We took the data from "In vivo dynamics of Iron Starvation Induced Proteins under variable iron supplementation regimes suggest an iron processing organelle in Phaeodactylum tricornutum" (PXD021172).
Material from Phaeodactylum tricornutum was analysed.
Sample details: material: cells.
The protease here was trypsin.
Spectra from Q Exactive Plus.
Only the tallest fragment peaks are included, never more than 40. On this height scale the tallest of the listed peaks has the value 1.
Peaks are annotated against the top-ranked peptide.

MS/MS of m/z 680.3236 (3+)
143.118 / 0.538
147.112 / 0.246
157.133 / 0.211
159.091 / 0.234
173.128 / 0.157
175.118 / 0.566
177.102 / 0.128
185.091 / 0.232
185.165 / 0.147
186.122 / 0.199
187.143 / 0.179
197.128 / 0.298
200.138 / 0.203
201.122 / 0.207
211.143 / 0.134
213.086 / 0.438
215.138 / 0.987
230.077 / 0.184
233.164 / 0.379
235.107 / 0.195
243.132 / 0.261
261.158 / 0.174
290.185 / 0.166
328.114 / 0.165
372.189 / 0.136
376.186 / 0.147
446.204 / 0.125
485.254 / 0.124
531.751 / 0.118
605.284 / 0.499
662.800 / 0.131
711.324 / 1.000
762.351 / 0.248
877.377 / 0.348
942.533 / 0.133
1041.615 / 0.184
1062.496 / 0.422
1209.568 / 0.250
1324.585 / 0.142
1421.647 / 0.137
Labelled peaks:
y1: 175.118
internal-DP-CO: 185.091
internal-GK: 186.122
internal-DP: 213.086
a2: 215.138
internal-DN: 230.077
internal-IF-CO: 233.164
b2: 243.132
internal-IF: 261.158
internal-DPD: 328.114
b3-H2O: 372.189
internal-FLD: 376.186
y3: 485.254
y8++: 531.751
y9++: 605.284
y10++: 662.800
y11++: 711.324
y5: 762.351
y6: 877.377
y8: 1062.496
y9: 1209.568
y10: 1324.585
y11: 1421.647
Call: EIFLDPDFGKDNYFYR
Match confidence: confident, 99%
Runners-up: -
Mods: none; Monoisotopic mass: 2037.9472 Da; Intensity explained: 68%; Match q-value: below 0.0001; Protein match: Uncharacterized protein (PTTT1_LOCUS3118, A0A8J9TDB0); Residues: 365-380; Species: Phaeodactylum tricornutum; Neutral mass: 2037.949 Da; Order not shown by the fragments: E1-I2, F3-D5, G9-K10, N12-Y13, F14-Y15